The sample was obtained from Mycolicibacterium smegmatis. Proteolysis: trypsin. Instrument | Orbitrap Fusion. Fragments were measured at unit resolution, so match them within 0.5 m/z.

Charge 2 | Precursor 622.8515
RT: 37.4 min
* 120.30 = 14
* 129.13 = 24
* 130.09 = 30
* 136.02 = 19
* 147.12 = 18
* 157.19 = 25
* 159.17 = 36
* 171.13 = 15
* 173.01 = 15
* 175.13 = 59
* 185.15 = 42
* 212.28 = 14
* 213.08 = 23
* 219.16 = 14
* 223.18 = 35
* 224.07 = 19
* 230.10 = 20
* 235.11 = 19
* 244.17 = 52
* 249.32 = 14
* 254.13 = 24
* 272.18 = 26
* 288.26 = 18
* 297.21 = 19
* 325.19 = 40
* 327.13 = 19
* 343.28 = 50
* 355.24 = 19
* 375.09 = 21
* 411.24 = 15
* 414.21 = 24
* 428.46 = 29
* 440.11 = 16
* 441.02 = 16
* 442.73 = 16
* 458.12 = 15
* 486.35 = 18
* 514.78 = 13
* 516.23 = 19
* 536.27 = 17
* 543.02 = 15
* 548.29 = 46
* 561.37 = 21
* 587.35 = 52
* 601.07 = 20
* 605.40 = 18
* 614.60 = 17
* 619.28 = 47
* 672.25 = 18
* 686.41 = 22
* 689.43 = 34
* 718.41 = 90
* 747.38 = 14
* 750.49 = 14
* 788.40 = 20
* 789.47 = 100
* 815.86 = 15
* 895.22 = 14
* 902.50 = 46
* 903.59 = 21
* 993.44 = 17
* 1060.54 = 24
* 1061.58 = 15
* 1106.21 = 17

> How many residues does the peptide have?
13 residues.

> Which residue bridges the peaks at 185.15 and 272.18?
For a gap of 87.03, the match is serine (S), with residue mass 87.03.

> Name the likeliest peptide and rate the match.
{"LASALAVAGQSTR": "99%"}

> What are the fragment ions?
157.19,a2
175.13,y1
185.15,b2
244.17,a3
254.13,b3-H2O
272.18,b3
325.19,b4-H2O
343.28,b4
548.29,y5
619.28,y6
718.41,y7
789.47,y8
902.50,y9
903.59,y9 iso1
1060.54,y11
1061.58,y11 iso1

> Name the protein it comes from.
Esterase (MSMEG_3829, A0QYY3), residues 302 to 314.